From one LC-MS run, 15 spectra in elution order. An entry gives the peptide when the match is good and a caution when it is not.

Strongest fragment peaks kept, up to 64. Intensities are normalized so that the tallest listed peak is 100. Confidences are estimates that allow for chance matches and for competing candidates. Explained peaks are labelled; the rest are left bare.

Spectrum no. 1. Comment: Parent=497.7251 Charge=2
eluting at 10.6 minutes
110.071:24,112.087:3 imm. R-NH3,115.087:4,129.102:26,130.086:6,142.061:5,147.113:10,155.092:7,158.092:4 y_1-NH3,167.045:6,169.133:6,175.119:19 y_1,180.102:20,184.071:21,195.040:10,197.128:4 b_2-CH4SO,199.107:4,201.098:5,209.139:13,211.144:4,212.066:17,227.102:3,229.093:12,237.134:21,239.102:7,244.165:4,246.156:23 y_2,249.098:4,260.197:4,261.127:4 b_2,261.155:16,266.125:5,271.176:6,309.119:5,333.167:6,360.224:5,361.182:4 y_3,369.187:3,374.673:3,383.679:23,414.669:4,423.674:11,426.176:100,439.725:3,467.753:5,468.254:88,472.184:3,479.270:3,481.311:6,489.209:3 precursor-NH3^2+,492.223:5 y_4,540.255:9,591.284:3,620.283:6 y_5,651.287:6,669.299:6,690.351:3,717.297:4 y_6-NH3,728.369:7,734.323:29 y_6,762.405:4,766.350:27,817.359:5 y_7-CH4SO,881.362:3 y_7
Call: LM(+15.99)NQMN(+0.98)AR
Chance of being right: 0.90
Calculated monoisotopic mass: 993.4372 Da
Cleavages seen: 7 of 7
Protein's organism: Homo sapiens

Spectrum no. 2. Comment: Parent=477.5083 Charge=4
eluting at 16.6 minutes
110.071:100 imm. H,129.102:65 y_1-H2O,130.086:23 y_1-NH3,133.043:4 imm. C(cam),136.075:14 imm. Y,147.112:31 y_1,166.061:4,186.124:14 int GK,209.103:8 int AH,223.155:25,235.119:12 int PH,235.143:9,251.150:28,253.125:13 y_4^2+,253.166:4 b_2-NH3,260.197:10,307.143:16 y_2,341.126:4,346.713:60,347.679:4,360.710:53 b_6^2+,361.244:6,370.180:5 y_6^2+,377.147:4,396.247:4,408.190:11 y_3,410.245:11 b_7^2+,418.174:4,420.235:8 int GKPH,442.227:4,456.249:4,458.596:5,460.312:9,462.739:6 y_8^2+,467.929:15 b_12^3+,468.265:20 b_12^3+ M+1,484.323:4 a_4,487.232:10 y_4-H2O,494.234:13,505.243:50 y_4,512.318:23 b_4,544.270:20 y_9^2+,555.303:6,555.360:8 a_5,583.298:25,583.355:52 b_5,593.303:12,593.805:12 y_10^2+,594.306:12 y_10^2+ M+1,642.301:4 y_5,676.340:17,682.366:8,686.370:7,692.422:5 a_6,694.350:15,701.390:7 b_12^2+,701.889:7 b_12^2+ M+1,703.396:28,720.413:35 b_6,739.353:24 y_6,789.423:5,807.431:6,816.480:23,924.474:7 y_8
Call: LRIEAHVYGKPHPTC(+57.02)K with an M+1 precursor
Chance of being right: 0.99
Calculated monoisotopic mass: 1905.0043 Da
Cleavages seen: 11 of 15
Protein's organism: Homo sapiens

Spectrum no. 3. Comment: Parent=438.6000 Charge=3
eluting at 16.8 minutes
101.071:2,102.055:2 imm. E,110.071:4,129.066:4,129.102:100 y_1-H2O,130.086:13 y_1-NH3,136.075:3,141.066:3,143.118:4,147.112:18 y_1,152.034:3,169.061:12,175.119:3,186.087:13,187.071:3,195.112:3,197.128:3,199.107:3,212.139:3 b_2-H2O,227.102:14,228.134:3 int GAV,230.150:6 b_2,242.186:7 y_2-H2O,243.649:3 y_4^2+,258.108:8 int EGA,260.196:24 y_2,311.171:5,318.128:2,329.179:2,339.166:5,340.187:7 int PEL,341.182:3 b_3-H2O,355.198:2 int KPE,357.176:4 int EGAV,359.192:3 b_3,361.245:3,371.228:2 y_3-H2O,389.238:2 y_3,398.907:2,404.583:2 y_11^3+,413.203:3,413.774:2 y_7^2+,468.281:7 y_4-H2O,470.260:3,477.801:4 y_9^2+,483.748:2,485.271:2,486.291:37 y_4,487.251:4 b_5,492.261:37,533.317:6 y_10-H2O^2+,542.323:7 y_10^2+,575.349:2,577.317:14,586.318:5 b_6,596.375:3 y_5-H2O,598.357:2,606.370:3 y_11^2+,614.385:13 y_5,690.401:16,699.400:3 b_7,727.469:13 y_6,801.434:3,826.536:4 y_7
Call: TKEGAVLKPELK with an M+1 precursor
Chance of being right: 0.99
Calculated monoisotopic mass: 1311.7762 Da
Cleavages seen: 10 of 11
Protein's organism: Homo sapiens

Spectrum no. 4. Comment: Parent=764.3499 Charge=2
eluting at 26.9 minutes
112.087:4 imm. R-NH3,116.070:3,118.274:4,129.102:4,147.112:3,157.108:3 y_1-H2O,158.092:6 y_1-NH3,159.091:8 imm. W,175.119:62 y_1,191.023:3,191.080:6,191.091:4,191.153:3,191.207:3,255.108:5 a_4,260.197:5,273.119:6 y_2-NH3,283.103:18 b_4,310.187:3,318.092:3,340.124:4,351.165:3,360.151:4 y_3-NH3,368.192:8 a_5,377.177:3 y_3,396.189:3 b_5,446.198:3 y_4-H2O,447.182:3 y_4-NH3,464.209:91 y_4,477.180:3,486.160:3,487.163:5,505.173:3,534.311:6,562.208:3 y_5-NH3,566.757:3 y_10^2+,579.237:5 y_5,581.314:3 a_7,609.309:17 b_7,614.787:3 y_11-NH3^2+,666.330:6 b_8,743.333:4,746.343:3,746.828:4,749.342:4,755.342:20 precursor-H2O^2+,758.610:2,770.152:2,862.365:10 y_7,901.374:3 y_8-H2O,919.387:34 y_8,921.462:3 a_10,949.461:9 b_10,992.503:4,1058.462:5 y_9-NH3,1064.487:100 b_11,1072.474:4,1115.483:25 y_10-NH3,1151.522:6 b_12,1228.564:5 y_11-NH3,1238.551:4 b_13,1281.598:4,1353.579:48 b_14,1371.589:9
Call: D(-18.01)GGALGRGPWDSSDR
Chance of being right: 0.80

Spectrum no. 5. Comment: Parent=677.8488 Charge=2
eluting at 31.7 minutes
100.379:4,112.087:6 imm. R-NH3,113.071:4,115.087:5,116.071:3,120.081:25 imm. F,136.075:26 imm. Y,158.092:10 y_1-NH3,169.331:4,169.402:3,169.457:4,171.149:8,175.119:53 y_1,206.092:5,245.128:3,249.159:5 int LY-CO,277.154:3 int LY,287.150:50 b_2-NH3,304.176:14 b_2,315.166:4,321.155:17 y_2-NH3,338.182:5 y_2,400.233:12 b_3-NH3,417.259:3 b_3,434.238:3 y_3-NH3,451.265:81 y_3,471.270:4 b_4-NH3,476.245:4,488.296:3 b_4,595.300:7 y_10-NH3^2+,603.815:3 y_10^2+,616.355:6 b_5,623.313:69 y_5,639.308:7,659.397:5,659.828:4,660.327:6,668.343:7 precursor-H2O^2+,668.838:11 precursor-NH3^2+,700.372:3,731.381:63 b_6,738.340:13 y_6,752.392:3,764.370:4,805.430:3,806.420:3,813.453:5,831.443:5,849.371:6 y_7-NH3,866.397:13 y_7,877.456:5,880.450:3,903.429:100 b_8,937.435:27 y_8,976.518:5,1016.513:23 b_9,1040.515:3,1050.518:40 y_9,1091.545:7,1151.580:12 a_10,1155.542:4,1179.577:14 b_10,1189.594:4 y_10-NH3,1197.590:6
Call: FRLAQDGDLYR with an M+1 precursor
Chance of being right: 0.99
Calculated monoisotopic mass: 1352.6837 Da
Cleavages seen: 9 of 10
Protein's organism: Homo sapiens

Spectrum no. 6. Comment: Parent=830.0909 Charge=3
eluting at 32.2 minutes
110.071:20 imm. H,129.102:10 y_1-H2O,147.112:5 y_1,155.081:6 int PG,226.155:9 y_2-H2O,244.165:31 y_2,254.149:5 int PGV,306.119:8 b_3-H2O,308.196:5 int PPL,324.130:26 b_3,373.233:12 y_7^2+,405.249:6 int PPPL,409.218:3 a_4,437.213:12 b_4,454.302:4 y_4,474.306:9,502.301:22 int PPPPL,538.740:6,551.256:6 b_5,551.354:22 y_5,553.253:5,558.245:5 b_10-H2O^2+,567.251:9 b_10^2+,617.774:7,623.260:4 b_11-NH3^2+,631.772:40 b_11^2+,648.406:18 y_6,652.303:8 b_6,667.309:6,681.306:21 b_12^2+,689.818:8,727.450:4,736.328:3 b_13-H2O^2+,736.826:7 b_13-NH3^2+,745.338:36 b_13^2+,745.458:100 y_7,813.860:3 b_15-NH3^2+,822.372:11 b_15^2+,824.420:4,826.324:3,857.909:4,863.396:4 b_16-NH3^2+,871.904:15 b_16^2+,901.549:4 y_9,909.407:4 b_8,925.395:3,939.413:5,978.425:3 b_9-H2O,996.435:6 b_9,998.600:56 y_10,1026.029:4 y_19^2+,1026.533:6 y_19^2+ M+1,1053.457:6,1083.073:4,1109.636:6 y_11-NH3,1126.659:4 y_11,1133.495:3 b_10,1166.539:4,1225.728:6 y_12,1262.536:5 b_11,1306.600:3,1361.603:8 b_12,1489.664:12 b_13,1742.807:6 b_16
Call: GEHLNTEQSHEVQPGVPPPPLPK with an M+1 precursor
Chance of being right: 0.99
Calculated monoisotopic mass: 2486.2554 Da
Cleavages seen: 18 of 22
Protein's organism: Homo sapiens

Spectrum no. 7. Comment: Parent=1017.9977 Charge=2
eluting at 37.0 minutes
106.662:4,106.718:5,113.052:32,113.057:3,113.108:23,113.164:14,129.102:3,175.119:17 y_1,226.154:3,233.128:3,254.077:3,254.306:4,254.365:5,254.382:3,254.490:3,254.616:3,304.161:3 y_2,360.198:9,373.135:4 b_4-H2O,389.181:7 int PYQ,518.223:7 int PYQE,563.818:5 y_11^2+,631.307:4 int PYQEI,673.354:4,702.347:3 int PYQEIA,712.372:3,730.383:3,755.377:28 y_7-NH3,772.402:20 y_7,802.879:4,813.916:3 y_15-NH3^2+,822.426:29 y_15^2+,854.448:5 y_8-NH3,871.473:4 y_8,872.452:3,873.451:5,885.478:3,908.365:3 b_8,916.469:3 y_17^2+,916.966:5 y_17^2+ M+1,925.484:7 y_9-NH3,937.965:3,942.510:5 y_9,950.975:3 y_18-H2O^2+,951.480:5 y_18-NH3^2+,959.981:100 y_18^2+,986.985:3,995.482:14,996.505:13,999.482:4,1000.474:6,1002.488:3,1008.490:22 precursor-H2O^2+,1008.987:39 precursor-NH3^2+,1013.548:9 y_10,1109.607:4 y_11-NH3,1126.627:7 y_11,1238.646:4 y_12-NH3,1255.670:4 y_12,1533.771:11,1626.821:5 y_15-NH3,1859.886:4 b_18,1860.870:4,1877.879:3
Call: DSSTPYQEIAAVPSAGRER with an M+1 precursor
Chance of being right: 0.99
Calculated monoisotopic mass: 2032.9814 Da
Cleavages seen: 11 of 18
Protein's organism: Homo sapiens

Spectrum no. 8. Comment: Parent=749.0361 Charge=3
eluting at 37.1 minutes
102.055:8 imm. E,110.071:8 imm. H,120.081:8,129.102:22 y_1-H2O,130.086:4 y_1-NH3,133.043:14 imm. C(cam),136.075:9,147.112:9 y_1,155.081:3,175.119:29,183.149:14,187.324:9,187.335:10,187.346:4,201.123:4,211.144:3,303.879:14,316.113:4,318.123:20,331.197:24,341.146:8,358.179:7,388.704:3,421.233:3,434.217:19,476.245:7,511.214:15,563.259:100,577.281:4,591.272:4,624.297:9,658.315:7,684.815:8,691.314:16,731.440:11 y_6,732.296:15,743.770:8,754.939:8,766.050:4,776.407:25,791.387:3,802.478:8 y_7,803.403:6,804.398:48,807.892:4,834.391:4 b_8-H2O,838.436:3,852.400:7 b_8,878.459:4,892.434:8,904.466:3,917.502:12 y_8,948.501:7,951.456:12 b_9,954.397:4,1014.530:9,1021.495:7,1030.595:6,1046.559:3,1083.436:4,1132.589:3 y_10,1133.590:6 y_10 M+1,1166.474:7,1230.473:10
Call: AWDAHVTAVC(+57.02)SQDASELVRK with an M+2 precursor
Chance of being right: 0.90
Calculated monoisotopic mass: 2242.0801 Da
Cleavages seen: 7 of 19
Protein's organism: Homo sapiens

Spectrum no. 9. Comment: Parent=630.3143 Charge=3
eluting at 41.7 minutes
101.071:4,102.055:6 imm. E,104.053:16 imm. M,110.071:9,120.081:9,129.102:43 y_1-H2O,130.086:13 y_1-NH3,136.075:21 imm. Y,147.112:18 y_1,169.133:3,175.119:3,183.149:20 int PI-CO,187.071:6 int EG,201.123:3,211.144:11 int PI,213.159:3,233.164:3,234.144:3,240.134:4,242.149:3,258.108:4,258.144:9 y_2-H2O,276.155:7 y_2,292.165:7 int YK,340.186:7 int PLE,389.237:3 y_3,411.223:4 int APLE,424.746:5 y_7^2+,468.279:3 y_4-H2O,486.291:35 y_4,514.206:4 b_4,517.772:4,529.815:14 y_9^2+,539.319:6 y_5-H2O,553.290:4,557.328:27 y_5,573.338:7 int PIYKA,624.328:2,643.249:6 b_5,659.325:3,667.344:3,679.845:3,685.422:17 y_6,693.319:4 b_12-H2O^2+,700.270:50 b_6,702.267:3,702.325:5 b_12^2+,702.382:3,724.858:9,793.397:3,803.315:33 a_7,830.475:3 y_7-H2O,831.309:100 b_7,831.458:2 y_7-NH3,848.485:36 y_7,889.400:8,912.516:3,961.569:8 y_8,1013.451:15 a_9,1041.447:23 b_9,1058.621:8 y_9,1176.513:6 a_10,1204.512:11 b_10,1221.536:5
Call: C(+39.99)VRDEGMPIYKAPLEK
Chance of being right: 0.70

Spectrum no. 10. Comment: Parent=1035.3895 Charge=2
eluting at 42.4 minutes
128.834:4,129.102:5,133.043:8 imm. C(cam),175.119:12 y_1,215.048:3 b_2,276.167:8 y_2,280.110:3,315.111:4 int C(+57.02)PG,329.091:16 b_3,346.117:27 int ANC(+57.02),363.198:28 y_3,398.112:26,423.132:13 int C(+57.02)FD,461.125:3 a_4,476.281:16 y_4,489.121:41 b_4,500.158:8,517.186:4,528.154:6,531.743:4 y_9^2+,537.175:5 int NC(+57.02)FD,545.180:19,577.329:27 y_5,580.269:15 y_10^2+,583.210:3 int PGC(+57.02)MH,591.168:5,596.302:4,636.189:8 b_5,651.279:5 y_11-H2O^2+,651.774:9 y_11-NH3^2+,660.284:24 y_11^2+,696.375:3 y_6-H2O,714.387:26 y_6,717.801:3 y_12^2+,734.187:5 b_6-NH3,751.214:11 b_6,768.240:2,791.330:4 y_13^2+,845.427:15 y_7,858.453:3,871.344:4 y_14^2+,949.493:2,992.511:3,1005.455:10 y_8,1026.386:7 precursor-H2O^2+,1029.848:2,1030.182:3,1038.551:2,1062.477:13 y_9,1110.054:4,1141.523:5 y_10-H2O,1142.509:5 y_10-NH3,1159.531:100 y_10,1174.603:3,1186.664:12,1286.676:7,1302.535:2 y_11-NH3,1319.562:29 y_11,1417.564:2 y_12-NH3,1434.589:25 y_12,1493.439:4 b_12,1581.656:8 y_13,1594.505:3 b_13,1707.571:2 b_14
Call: C(+39.99)ANC(+57.02)FDC(+57.02)PGC(+57.02)MHTLSTR
Chance of being right: 0.75

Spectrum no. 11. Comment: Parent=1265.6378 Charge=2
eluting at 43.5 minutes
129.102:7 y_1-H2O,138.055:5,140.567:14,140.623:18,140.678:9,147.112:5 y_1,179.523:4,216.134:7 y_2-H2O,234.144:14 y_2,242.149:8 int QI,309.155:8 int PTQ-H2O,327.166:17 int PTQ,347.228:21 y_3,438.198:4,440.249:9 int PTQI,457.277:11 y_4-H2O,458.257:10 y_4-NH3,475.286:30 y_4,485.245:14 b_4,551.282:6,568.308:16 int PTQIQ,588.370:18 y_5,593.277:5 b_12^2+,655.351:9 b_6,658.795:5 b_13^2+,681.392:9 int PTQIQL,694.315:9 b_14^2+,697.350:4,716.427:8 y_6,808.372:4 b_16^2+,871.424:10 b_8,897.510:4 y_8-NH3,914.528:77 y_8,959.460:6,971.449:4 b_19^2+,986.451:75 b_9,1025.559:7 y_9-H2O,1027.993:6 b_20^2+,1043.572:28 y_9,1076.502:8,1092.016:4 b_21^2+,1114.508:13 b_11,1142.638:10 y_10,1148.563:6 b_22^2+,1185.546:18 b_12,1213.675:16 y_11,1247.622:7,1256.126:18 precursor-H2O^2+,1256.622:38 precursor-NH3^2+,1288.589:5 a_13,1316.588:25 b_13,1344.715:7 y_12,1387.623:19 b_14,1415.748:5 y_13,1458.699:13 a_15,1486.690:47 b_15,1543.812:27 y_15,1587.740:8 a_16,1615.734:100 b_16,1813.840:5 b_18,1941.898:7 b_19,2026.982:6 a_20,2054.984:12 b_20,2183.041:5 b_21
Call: RQAEGLSEDGAAMAVEPTQIQLSK with an M+1 precursor
Chance of being right: 0.99
Calculated monoisotopic mass: 2528.2541 Da
Cleavages seen: 16 of 23
Protein's organism: Homo sapiens

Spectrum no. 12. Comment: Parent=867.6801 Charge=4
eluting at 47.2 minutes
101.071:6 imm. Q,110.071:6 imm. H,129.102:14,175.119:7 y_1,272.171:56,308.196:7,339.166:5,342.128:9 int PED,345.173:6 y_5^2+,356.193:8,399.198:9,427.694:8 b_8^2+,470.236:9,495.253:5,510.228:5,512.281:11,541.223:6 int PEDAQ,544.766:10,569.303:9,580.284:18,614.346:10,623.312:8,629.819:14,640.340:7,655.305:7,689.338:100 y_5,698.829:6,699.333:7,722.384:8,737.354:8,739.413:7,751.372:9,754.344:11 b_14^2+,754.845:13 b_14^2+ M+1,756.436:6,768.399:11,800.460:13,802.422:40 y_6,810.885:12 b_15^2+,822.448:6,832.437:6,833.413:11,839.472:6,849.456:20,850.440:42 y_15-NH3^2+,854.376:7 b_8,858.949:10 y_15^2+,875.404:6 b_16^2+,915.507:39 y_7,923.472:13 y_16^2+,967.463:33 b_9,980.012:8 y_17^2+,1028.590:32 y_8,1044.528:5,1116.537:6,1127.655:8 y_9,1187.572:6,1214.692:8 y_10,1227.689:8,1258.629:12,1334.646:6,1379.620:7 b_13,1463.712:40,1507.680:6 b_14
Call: AMKDGVHDIPEDAQLETAENSSVIIIPEC(+57.02)KR with an M+2 precursor
Chance of being right: 0.90
Calculated monoisotopic mass: 3464.6916 Da
Cleavages seen: 13 of 30
Protein's organism: Homo sapiens

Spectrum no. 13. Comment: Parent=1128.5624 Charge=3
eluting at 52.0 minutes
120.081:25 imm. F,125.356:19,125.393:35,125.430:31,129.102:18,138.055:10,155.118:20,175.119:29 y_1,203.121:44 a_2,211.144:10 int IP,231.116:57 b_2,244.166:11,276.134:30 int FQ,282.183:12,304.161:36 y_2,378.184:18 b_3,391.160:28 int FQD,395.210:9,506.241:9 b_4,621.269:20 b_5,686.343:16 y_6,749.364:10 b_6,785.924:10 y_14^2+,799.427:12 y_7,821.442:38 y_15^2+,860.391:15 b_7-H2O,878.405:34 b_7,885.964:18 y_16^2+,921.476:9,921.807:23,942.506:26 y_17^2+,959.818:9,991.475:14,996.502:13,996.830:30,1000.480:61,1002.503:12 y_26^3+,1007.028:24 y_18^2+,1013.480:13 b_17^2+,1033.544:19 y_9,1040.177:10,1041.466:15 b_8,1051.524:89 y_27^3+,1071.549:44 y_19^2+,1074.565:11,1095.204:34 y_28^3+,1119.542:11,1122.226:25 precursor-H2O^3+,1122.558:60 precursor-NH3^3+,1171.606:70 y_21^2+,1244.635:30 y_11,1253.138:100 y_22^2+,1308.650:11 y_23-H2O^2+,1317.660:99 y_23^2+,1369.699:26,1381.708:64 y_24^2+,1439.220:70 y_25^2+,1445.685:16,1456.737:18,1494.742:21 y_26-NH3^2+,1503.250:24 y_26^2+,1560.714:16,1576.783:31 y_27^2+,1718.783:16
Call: VMFQDKEYSIEEIEAGRIPNPHLGPVEER with an M+1 precursor
Chance of being right: 0.99
Calculated monoisotopic mass: 3381.6663 Da
Cleavages seen: 21 of 28
Protein's organism: Homo sapiens

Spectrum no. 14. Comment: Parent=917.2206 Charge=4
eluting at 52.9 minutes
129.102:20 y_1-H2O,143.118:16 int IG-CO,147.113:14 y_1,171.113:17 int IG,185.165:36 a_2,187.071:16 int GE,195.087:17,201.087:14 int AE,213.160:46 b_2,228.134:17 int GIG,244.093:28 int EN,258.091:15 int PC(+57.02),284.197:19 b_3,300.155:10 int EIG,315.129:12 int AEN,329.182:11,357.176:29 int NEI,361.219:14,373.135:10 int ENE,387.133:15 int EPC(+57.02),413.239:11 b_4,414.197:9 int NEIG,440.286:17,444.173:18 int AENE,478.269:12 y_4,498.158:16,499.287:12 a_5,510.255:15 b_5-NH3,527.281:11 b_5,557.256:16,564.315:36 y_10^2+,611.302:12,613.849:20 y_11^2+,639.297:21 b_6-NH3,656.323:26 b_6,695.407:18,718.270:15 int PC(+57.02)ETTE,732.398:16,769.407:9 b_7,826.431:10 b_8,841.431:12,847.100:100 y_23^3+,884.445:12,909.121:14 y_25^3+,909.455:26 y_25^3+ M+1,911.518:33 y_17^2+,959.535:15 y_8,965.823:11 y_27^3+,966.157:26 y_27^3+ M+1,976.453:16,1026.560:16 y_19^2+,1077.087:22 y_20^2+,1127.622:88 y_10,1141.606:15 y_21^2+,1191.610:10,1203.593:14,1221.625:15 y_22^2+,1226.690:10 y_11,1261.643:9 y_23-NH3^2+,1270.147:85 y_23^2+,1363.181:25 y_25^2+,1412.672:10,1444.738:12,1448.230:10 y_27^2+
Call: VLAENEIGIGEPC(+57.02)ETTEPVKAAEVPAPIRDLSMK with an M+2 precursor
Chance of being right: 0.99
Calculated monoisotopic mass: 3662.8535 Da
Cleavages seen: 19 of 33
Protein's organism: Homo sapiens

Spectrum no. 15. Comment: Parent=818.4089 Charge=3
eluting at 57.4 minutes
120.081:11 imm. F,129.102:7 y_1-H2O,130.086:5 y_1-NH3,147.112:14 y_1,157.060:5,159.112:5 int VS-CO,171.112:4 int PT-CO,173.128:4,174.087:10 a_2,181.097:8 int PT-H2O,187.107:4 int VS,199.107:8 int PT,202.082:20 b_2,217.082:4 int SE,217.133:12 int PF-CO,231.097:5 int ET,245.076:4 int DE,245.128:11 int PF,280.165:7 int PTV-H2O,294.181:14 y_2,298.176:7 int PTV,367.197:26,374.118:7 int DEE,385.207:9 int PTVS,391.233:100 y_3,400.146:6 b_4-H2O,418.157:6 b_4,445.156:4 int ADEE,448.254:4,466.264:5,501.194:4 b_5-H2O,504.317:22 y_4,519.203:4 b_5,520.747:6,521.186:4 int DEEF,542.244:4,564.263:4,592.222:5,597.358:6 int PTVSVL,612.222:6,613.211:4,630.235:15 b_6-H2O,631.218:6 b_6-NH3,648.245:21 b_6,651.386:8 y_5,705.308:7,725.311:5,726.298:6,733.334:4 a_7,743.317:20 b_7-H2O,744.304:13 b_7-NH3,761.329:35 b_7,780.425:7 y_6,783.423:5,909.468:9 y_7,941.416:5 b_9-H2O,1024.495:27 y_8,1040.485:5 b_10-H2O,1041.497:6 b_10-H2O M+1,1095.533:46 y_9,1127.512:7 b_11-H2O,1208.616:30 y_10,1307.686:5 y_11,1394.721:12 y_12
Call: NSSETEIPTVSVLADEEFLPFK with an M+1 precursor
Chance of being right: 0.99
Calculated monoisotopic mass: 2451.2057 Da
Cleavages seen: 17 of 21
Protein's organism: Homo sapiens

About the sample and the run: Species sampled: Homo sapiens. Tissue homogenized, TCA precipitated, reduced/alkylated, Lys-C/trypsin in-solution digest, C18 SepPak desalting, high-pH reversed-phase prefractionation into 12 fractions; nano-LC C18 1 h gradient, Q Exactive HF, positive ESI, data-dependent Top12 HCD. The peptides come from proteins digested with trypsin. Fragmentation was carried out by HCD.